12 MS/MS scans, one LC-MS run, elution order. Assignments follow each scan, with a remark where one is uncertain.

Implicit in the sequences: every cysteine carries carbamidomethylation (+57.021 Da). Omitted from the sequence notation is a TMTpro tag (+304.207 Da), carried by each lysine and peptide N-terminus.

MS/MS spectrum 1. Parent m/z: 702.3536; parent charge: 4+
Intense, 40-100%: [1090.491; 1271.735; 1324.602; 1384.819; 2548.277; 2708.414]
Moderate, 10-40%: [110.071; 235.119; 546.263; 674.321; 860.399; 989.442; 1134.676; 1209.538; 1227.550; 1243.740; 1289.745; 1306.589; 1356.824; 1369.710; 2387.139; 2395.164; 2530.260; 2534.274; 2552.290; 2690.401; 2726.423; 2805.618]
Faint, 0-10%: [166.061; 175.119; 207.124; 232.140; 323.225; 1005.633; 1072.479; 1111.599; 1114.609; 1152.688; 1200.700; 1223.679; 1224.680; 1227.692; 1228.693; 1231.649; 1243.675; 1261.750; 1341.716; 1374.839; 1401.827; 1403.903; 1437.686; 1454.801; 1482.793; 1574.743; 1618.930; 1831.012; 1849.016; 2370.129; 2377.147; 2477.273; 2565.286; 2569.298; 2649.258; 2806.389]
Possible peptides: {"AAGS(+79.97)KEHLPHTEWQGQEGR": 0.90}
Cleavages seen: 11 of 18 | Taxon: Rattus norvegicus
Matched peaks:
1324.602,y11
1271.735,b7-H3PO4
1090.491,y9
1384.819,b8-H3PO4
1134.676,b6-H3PO4
1227.550,y10
860.399,y7
110.071,immonium H
1306.589,y11-H2O
989.442,y8
235.119,PH internal
1369.710,b7
546.263,y5
1209.538,y10-H2O
674.321,y6
1072.479,y9-H2O
232.140,y2
207.124,PH-CO internal
1341.716,a7
1849.016,b12-H3PO4
2806.389,parent
1437.686,y12
1454.801,a8
1618.930,b10-H3PO4
1482.793,b8
1005.633,b5-H3PO4
175.119,y1
2477.273,b17-H3PO4
1574.743,y13

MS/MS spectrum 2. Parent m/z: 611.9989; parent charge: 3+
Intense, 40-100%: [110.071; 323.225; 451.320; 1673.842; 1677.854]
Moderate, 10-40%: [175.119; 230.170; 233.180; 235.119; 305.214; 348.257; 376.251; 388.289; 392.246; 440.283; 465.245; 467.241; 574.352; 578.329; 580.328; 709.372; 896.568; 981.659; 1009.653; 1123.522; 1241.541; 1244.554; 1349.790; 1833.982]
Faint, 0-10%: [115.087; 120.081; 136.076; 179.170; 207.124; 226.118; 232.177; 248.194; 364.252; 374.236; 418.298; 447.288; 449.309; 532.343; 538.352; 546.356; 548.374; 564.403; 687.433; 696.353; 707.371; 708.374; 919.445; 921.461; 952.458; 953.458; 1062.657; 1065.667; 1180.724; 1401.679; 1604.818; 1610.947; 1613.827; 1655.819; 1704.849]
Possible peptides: {"AALQEEEQASK + a sodium ion in place of a proton (+21.982 Da) (site open)": 0.30}
Matched peaks:
451.320,y1
305.214,cleaved tag
1833.982,parent
376.251,b1
348.257,a1
538.352,y2
447.288,b2

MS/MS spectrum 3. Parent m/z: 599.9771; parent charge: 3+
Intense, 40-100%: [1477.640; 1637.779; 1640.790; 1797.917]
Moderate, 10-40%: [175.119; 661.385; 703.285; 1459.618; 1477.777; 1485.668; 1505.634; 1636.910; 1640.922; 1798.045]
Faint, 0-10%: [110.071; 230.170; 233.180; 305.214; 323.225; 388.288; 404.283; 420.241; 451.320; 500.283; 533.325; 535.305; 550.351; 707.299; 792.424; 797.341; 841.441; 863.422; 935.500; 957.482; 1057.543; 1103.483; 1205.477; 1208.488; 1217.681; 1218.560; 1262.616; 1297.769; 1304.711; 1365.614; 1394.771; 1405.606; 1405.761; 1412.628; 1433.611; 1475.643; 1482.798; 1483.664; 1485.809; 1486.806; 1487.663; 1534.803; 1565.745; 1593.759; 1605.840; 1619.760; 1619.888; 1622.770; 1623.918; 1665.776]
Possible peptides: no reliable match

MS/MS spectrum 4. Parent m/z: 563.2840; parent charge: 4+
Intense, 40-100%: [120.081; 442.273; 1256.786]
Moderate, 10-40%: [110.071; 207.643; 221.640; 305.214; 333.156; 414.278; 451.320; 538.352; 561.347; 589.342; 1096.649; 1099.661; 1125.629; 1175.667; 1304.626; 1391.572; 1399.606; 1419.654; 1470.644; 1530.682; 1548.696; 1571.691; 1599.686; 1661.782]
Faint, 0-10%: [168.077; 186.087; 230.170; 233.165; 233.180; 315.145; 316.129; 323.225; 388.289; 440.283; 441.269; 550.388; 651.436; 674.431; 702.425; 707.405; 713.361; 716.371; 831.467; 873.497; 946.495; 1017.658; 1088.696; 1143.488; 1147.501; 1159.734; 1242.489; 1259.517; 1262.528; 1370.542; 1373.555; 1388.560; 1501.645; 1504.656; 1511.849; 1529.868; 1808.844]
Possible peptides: {"HFLEDNSDDAELSK, carrying a sodium ion in place of a proton (+21.982 Da) at an undetermined site": 0.90}
Taxon: Rattus norvegicus
Matched peaks:
120.081,immonium F
442.273,b1
589.342,b2
1399.606,b9
1548.696,y11
538.352,y2
451.320,y1
221.640,b1 2+
1599.686,b11
1419.654,y10
1661.782,y12
414.278,a1
110.071,immonium H
305.214,cleaved tag
1304.626,y9
1571.691,a11
1470.644,b10
1530.682,y11-H2O
561.347,a2
651.436,y3
702.425,b3
946.495,b5
831.467,b4
674.431,a3
1808.844,y13

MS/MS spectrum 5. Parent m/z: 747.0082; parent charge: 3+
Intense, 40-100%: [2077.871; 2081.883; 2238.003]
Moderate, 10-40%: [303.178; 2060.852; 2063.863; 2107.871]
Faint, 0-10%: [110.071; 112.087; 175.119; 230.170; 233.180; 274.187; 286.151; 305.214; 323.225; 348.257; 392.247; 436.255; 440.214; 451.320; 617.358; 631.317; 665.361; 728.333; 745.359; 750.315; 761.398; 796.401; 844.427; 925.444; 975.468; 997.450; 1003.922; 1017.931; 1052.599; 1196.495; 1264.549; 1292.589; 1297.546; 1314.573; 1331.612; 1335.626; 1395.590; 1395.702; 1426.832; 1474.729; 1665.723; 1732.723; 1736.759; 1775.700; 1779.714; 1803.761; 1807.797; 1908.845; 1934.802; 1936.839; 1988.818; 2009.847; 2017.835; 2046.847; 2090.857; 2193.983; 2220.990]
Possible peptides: {"MAGTMETSEMVNGAAEQR + a sodium ion in place of a proton (+21.982 Da) (site open)": 0.90}
Taxon: Rattus norvegicus
Matched peaks:
303.178,y2
175.119,y1
1936.839,b16
1803.761,y17
665.361,b4
975.468,y9
1736.759,b14
1264.549,b9
1807.797,b15
1732.723,y16
745.359,y7
1908.845,a16
305.214,cleaved tag
436.255,b1
631.317,y6
1292.589,y12
728.333,y7-NH3
796.401,b5
844.427,y8
286.151,y2-NH3
1395.590,b10
1665.723,b13
112.087,immonium R-NH3

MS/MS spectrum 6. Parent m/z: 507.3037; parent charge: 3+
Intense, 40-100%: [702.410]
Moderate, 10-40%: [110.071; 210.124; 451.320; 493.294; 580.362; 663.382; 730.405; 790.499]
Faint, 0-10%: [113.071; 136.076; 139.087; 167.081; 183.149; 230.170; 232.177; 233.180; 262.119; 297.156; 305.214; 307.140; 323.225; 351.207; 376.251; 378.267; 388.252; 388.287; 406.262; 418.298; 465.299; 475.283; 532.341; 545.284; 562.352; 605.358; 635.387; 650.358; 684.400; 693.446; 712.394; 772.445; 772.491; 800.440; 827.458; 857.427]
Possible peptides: {"TSAS(-18.01)PPLEK": 0.80}
Matched peaks:
702.410,a5
790.499,y4
580.362,y2
493.294,b2
730.405,b5
451.320,y1
406.262,b1
693.446,y3
712.394,b5-H2O
475.283,b2-H2O
305.214,cleaved tag
562.352,y2-H2O
465.299,a2
827.458,b6
378.267,a1
772.491,y4-H2O

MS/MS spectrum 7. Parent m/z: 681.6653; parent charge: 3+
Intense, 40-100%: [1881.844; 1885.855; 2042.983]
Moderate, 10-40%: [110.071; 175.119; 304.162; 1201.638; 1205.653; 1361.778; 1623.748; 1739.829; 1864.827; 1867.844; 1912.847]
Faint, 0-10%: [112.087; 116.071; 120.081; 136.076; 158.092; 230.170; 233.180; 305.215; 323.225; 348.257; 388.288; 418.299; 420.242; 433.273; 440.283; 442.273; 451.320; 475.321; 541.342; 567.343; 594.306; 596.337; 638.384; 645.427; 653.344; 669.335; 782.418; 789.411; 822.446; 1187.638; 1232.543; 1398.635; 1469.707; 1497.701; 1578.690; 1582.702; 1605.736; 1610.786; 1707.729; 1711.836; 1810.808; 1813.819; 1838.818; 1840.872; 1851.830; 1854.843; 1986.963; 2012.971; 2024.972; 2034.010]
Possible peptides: no confident match

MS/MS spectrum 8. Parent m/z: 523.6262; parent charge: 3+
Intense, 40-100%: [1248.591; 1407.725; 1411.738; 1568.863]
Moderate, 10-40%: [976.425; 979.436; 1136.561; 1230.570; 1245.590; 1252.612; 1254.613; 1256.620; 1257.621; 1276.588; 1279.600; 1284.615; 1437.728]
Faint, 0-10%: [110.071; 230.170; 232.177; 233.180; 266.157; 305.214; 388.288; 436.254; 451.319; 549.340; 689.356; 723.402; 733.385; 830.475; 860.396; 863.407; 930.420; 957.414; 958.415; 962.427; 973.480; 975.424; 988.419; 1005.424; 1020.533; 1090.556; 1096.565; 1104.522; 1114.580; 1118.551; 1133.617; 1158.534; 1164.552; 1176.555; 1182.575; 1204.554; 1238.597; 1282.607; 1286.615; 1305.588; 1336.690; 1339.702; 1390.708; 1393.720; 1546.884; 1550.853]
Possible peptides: {"MLSSIMEK plus a sodium ion in place of a proton (+21.982 Da), site not determined": 0.40}
Matched peaks:
1568.863,parent
305.214,cleaved tag
451.319,y1
1133.617,y7
436.254,b1
1020.533,y6
1118.551,b7
723.402,b4
1090.556,a7
549.340,b2
733.385,y3

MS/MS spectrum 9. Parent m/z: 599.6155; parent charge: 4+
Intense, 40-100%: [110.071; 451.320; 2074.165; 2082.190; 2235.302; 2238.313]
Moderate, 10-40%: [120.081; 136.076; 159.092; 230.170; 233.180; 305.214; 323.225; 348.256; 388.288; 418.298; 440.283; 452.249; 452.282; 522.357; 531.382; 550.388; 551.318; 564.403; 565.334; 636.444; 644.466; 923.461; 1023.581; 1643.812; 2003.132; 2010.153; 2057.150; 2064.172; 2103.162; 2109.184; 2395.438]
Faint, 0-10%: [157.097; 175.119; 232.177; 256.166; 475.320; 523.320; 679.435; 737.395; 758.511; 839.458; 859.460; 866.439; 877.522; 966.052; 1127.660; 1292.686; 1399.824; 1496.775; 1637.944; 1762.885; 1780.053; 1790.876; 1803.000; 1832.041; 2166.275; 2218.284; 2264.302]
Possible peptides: {"FAALEKPTTLELK plus a sodium ion in place of a proton (+21.982 Da), site not determined": 0.25, "LGMAKNEVHLEIK via the M+1 peak": 0.15}
Matched peaks for the leading candidate:
451.320,y1
120.081,immonium F
2395.438,parent
305.214,cleaved tag
564.403,y2
452.282,b1
1127.660,y7
523.320,b2
1832.041,b11

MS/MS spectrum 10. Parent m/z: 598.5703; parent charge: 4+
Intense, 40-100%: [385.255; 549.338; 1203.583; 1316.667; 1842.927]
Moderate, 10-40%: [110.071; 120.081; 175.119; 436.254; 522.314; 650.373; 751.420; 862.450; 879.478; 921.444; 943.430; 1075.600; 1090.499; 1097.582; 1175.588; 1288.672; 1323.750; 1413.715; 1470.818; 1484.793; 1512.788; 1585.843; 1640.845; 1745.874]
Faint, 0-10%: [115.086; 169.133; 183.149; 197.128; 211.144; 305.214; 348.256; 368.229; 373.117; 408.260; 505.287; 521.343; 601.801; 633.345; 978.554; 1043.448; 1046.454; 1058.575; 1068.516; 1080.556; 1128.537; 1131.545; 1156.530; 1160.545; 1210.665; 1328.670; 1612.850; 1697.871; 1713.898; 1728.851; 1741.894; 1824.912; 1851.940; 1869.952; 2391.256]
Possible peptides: not identified

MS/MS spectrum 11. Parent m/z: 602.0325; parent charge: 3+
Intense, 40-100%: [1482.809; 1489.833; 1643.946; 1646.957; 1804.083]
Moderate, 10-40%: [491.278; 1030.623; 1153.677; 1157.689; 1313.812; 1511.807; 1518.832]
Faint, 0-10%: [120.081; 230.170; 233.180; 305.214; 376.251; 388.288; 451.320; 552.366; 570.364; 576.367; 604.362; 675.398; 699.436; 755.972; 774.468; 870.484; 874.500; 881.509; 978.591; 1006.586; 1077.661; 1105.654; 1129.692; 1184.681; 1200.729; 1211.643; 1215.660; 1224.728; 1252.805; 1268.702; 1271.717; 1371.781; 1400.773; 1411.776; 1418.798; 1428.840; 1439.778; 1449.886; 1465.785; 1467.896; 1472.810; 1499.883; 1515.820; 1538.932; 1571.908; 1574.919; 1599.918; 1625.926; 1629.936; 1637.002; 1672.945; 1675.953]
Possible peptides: unassigned

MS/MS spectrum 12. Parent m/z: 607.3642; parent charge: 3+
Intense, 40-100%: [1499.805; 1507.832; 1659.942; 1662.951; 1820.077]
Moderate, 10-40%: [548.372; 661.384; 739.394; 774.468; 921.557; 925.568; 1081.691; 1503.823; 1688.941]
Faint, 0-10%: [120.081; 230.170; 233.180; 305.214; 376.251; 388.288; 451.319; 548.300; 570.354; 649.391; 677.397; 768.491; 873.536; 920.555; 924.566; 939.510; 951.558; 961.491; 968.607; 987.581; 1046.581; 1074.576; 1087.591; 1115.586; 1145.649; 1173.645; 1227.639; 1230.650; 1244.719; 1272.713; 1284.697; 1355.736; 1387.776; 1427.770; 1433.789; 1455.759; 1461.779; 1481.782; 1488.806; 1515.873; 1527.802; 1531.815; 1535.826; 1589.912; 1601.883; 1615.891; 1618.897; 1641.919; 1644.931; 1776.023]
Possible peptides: not identified

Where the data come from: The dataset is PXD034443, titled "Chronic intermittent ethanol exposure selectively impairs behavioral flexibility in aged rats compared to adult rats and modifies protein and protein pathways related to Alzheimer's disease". The specimen is from Rattus norvegicus. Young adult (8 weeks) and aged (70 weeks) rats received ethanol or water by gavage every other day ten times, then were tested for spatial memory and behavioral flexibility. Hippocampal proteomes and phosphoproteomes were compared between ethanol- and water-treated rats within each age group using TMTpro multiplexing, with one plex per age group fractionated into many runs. Experimental condition: material: hippocampus; time: aged (70 weeks old at start); tmt mix: ethanol gavage and water gavage rats; fraction: 16. Peptides were generated by digestion with trypsin. MS/MS acquired on Q Exactive HF.